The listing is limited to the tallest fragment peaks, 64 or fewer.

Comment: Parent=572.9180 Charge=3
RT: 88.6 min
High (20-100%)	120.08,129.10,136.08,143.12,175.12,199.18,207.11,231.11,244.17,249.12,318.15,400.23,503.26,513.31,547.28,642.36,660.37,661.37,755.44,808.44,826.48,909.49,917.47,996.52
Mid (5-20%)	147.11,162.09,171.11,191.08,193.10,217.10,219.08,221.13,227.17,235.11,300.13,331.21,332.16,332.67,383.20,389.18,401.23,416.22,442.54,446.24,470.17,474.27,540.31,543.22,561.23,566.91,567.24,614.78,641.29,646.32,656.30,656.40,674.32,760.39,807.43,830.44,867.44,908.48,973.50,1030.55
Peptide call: EFDPTITDGSLSGPSR with a calcium ion in place of two protons (+37.947 Da); the site is not settled
Estimated probability: 0.40
Lower-ranked matches: none in contention
Annotated peaks: 175.12 y(1)+ | 416.22 y(4)+ | 503.26 y(5)+ | 760.39 y(8)+ | 614.78 y(12)++ | 442.54 y(13)+++ | 249.12 a(2)+ | 566.91 prec-H2O+++ | 567.24 prec-NH3+++ | 120.08 Imm-F

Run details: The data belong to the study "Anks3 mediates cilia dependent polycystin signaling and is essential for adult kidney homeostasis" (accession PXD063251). The origin of the sample is Mus musculus. The sample: strain: Pkd1 flox/flox; Pax8rtTA; TetOCre; material: primary kidney cell culture; extract: anti-Anks3 immunoprecipitate, 75 kDa gel band. Proteolytic enzyme: trypsin. Instrument for these spectra: Q Exactive Plus.